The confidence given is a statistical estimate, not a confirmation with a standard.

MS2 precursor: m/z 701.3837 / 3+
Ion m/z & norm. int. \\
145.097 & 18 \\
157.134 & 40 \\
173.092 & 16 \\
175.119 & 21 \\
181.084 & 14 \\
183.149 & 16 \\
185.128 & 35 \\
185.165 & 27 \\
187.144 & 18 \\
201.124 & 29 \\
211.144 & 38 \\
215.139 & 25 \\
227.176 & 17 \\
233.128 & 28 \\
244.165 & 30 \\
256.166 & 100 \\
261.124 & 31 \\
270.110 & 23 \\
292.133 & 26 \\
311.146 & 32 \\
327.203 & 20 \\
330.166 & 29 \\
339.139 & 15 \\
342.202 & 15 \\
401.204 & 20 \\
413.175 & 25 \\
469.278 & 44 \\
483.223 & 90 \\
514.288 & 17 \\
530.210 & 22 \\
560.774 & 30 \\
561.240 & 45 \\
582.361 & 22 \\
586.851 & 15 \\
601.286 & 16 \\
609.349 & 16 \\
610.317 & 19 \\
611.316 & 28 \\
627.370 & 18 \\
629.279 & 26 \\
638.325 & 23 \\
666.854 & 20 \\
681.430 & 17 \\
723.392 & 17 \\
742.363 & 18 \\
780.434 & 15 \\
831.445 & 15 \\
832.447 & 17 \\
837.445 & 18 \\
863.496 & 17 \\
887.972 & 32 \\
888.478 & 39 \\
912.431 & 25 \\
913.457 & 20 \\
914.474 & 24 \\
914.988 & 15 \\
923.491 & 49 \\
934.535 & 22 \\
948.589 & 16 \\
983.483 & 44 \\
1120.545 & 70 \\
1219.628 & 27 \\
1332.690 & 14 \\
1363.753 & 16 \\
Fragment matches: y5 at 469.278; y2 at 244.165; b5 at 629.279; b4 at 530.210; y6 at 582.361; b6 at 742.363; y7 at 681.430; a5 at 601.286; y10 at 948.589
Suggested sequence: (+57.02)-IEDDVLVTPDGPIVLPGAPK
ID confidence: very low
Runners-up: IED(+57.02)DVLVTPDGPIVLPGAPK - very low; IEDD(+57.02)VLVTPDGPIVLPGAPK - very low; IE(+57.02)DDVLVTPDGPIVLPGAPK - very low
Neutral mass: 2101.129 Da

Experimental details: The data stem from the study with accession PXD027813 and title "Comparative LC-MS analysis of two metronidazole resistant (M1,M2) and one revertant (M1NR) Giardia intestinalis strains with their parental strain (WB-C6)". The sample is from Giardia lamblia ATCC 50803. Proteomic comparison of two UV-mutagenesis-derived, in vitro selected metronidazole-resistant Giardia intestinalis lines (M1, M2) and a spontaneous sensitive revertant (M1NR) with their parental line WB-C6, to find changes underlying metronidazole resistance. Four replicates per line were grown without metronidazole; M1 was also grown with 20 µM metronidazole. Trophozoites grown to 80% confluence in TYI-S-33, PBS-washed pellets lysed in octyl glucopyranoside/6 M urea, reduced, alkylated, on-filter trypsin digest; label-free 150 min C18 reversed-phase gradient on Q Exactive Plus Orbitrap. The sample: material: trophozoite cells; medium: TYI-S-33; strain: WB-C6; genotype: parental, metronidazole sensitive. Peptides were produced with trypsin as the protease. The instrument was Q Exactive Plus, and the fragmentation method was HCD.